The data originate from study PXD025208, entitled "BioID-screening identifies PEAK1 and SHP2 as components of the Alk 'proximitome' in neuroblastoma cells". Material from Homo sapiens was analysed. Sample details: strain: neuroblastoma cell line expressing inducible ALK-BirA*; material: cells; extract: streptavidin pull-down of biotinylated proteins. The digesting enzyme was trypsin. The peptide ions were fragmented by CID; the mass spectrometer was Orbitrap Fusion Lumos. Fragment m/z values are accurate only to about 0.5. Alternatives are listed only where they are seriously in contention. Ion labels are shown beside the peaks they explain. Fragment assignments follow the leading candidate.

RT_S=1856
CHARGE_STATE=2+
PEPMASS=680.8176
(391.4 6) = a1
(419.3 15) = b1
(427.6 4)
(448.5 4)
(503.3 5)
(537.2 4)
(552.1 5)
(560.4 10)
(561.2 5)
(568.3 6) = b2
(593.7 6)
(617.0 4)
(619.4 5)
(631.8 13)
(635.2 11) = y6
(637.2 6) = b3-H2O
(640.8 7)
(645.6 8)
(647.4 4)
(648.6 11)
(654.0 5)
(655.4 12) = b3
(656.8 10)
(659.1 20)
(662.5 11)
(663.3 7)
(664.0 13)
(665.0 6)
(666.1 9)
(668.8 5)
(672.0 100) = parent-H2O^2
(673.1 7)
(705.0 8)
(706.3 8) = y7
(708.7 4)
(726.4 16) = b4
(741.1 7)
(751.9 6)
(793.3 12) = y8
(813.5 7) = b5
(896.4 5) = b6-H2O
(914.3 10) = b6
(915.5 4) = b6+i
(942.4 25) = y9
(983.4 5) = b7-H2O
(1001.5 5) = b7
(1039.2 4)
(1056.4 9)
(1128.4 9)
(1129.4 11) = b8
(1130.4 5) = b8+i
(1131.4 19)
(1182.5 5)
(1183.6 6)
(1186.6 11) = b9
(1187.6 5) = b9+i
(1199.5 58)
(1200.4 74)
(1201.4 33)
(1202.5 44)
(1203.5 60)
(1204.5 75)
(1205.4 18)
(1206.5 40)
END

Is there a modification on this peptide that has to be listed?
Affirmative: a TMTpro tag on the N-terminus and methylthio (MMTS) blocking on C2.

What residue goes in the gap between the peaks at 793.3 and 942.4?
The spacing comes out at 149.1. That corresponds to cysteine (C) with methylthio (MMTS) blocking, residue mass 149.0.

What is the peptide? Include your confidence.
(tmtpro)-NC(mmts)SASTSQGR, probability 99%

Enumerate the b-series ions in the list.
b1, b2, b3, b4, b5, b6, b7, b8 and b9.

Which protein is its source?
ADP-ribosylation factor-like protein 6-interacting protein 4 (ARL6IP4, Q66PJ3), residues 35 to 44.

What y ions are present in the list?
y6, y7, y8 and y9.

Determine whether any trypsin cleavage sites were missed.
No.